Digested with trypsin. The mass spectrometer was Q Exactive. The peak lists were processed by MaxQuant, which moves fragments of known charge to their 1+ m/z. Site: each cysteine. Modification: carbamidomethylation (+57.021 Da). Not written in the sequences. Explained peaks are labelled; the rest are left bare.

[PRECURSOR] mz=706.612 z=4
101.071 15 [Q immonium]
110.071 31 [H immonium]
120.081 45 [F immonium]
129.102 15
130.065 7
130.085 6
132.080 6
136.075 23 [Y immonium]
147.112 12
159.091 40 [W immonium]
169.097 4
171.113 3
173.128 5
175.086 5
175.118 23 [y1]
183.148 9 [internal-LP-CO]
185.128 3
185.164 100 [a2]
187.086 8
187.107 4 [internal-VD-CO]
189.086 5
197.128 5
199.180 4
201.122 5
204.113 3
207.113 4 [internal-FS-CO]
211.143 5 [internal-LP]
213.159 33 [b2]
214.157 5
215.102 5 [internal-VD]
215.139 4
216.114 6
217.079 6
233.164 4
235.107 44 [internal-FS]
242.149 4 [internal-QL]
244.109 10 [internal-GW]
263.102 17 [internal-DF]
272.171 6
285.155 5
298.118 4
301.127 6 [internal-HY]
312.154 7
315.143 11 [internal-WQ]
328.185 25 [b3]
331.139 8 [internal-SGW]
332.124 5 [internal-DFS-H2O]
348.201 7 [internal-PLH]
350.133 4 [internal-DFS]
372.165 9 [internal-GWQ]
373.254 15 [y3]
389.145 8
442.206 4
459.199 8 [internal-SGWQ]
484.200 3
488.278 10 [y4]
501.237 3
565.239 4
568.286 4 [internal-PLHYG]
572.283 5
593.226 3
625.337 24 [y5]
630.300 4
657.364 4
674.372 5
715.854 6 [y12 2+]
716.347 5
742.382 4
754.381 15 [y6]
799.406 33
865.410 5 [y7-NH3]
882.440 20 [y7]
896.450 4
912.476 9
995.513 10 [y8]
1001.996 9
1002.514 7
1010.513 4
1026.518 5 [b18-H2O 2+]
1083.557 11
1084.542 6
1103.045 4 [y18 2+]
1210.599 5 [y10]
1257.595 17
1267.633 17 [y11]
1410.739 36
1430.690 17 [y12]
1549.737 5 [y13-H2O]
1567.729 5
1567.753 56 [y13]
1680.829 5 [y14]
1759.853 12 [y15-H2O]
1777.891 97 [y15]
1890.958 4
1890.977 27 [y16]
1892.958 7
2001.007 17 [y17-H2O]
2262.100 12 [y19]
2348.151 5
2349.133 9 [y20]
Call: IVDFSGWQLPLHYGSQIQEHDVVR 50%; alternatively IVDFSGWQLPIHYGSQIQEHDVVR 50%
Mass alone cannot separate the I and L versions.